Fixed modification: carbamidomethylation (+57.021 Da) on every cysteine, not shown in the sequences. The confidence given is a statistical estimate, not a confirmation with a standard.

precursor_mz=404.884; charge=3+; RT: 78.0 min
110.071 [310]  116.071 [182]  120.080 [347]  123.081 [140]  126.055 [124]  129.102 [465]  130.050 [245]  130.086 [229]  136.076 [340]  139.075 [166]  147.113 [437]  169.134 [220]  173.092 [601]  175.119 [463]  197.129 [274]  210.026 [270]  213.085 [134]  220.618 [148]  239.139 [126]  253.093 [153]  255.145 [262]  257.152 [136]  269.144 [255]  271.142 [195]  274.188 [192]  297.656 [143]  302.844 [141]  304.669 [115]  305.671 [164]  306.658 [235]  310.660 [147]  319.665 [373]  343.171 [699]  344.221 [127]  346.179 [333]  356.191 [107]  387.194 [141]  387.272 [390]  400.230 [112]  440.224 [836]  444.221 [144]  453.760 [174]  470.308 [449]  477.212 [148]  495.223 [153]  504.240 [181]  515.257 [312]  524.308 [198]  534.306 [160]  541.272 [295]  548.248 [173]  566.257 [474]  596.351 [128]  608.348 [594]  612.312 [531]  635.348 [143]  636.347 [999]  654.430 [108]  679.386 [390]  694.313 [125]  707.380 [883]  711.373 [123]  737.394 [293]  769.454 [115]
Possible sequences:
* [Acetyl]-SLHDAIM[Oxidation]IVR, probability 80%
* something unlisted, probability 20%
What each peak is:
175.119,y1
274.188,y2
387.272,y3
534.306,y4
130.050,b1
495.223,b4
566.257,b5
470.308,y4-64
654.430,y6-64
769.454,y7-64
477.212,b4-18
548.248,b5-18
110.071,Imm-H

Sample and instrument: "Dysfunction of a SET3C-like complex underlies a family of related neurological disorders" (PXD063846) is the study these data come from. Material from Mus musculus was analysed. The sample: strain: Flp-In T-REx 293; material: cells; genotype: TBLR1 knockout; treatment: bait: wild-type TBLR1-mCherry. Enzyme used for proteolysis: trypsin. Fragmentation: HCD.